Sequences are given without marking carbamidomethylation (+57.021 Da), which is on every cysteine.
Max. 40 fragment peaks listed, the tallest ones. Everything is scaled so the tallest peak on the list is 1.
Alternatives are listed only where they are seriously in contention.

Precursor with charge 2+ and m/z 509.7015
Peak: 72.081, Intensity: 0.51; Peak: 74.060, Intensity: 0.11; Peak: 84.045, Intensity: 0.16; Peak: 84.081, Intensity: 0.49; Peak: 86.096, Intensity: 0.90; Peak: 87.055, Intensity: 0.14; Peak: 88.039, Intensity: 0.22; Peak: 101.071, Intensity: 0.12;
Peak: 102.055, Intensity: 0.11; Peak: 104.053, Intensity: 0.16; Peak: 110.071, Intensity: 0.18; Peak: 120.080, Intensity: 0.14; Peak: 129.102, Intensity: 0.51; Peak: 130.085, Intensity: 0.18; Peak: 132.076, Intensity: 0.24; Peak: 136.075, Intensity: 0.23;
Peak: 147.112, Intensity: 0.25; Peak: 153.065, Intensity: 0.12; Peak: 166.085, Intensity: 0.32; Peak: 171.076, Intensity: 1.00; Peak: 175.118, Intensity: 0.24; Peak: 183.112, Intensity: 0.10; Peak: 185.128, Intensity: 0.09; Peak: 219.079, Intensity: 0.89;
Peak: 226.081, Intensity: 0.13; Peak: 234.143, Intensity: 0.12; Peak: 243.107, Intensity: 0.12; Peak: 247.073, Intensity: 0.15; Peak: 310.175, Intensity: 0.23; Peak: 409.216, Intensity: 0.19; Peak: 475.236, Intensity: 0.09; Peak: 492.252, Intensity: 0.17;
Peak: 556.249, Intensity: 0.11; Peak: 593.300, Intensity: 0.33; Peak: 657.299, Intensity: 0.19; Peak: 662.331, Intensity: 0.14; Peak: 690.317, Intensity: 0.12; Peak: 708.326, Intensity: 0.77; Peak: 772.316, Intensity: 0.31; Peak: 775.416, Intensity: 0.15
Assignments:
* 175.118 = y1+ +R
* 409.216 = y3+ +SF
* 556.249 = y4+ +M[+15.9949]
* 657.299 = y5+ +T
* 772.316 = y6+ +D
* 247.073 = b2+ +DM
* 492.252 = y4-CH4SO+
* 593.300 = y5-CH4SO+
* 708.326 = y6-CH4SO+
* 88.039 = a1+
* 219.079 = a2+
* 74.060 = imm(T)
* 104.053 = imm(M)
* 120.080 = imm(F)
First choice: DMDTM[+15.9949]SFR (0.99)
Mods: oxidation on M5; Formula: C40H63N11O16S2; Precursor mass error: -1.1 ppm; Matched intensity: 37%; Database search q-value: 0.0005; Observed mass: 1017.388 Da; Residues the ladder does not order: D1-M2, S6-F7

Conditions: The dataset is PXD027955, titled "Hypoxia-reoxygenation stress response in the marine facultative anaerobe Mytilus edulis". Taxonomy: Mytilus edulis. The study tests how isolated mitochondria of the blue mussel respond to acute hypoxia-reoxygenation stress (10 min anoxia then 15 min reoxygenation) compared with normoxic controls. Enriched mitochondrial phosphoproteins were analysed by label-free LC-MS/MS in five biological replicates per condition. Sample conditions: material: digestive gland mitochondria; extract: phosphoprotein enrichment; treatment: normoxic control. Cleavage enzyme: trypsin. Run on Q Exactive.